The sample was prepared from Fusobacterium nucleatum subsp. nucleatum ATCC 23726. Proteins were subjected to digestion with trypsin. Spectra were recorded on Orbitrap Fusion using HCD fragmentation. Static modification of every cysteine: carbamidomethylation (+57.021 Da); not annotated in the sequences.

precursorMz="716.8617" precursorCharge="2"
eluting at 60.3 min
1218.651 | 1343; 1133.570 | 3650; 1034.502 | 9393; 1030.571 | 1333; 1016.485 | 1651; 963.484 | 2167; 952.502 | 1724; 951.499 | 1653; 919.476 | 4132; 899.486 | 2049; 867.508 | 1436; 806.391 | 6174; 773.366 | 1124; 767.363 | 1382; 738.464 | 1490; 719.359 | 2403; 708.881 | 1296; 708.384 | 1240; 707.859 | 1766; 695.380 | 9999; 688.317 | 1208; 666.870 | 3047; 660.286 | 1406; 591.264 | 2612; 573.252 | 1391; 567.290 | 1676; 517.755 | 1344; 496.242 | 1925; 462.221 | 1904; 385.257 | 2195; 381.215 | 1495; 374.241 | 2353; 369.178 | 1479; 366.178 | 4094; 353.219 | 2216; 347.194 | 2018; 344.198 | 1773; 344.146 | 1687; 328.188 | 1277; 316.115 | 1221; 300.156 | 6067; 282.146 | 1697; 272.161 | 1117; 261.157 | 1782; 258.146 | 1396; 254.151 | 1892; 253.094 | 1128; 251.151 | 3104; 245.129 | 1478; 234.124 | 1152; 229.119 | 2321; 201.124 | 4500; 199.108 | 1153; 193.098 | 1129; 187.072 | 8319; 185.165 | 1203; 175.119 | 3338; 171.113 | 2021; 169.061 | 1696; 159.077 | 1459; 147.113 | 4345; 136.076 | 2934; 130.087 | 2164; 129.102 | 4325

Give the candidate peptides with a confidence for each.
EGLVDLSKEDAEK [0.99]

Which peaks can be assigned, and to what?
y1 at 147.113 | y3 at 347.194 | y4 at 462.221 | y5 at 591.264 | y6 at 719.359 | y7 at 806.391 | y8 at 919.476 | y9 at 1034.502 | y9^2 at 517.755 | y10 at 1133.570 | y10^2 at 567.290 | b2 at 187.072 | b3 at 300.156 | y1-H2O at 129.102 | y1-NH3 at 130.087 | y2-H2O at 258.146 | y5-H2O at 573.252 | y9-H2O at 1016.485 | b2-H2O at 169.061 | b3-H2O at 282.146 | b4-H2O at 381.215 | b5-H2O at 496.242 | a2 at 159.077 | a3 at 272.161 | precursor-H2O^2 at 707.859 | int GL at 171.113 | int LS at 201.124 | int DL at 229.119 | int EDA at 316.115 | int LVD at 328.188

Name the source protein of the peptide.
Triosephosphate isomerase (tpiA, Q8RDX7), residues 149 to 161.

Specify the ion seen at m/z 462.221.
m/z 462.221 is assigned as y4, that is, the last 4 residues (DAEK), charge 1+.

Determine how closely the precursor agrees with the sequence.
-0.3 ppm, based on a calculated m/z of 716.8619.